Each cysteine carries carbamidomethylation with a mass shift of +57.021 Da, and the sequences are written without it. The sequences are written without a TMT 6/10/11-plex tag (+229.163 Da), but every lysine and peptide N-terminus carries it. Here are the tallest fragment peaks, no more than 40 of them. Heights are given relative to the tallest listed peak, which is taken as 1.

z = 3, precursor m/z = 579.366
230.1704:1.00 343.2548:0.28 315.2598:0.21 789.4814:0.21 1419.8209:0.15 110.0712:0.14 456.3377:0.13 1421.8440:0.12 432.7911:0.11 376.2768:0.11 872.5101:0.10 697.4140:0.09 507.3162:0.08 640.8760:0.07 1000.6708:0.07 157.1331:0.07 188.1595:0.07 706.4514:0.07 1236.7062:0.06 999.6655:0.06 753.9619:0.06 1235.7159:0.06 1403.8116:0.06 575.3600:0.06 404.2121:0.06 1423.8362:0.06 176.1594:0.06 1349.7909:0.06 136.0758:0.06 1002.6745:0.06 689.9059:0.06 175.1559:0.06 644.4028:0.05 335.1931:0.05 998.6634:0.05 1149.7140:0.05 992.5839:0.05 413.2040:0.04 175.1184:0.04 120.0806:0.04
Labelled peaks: intact tag 230.1704, a1 315.2598, b1 343.2548, y1 376.2768, y3++ 432.7911, b2 456.3377, y2 507.3162, y6++ 575.3600, y7++ 640.8760, b4 644.4028, y8++ 697.4140, b6 872.5101, y6 1149.7140
Best hit: IIMGLDKMK
Confidence: 99%
Not ruled out: nothing close
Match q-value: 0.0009 | From protein: Nuclear cap-binding protein subunit 2 (Ncbp2, Q9CQ49) | Protein positions: 69-77 | Species: Mus musculus | Observed mass: 1735.076 Da

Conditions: The sample was obtained from Mus musculus. Conditions of this sample: strain: C3H/10T1/2; material: cell lysate; extract: 4xS1m aptamer RNA pulldown, RNase A eluate. Protease used: trypsin. The fragmentation method was HCD, and the measurements were made on LTQ Orbitrap Elite.